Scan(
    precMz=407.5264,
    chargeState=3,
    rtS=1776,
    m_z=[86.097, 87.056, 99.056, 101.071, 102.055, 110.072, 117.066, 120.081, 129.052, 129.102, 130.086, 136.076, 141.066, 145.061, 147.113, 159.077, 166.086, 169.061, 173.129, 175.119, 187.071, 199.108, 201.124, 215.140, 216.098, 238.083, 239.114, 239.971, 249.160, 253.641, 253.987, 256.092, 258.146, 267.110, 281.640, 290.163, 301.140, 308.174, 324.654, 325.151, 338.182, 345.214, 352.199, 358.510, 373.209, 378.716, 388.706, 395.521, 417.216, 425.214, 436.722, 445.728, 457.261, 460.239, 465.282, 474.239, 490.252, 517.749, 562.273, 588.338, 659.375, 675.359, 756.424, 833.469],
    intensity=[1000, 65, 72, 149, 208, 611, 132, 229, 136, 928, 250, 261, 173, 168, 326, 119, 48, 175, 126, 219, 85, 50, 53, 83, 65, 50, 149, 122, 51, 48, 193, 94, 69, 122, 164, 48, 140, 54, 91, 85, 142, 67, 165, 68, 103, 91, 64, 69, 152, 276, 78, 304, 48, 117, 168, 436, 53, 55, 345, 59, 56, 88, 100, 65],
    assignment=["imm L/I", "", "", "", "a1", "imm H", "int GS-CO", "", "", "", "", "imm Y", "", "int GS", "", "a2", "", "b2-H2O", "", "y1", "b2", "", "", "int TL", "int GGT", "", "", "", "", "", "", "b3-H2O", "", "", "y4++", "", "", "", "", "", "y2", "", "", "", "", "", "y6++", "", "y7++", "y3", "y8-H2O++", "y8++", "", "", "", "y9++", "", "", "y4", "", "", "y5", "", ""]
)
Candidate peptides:
1. EGSGGGTLHSYR (0.99)
Modified residues: none
Chemical formula: C50H77N17O19
Monoisotopic mass: 1219.5582 Da
Mass error: -0.6 ppm
Backbone bonds with an ion: 10 of 11
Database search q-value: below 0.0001
Measured neutral mass: 1219.557 Da
Order taken from the database: E1-G2
Likely co-fragmented peptide: HTIIPAKSPEK [z=3] - y1 147.113, b2 239.114, b3 352.199, y3 373.209, y4 460.239, b4 465.282, y5 588.338, y6 659.375, y7 756.424

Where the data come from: The study covers Homo sapiens and Mus musculus. The digest was prepared with trypsin. The mass spectrometer was Q Exactive.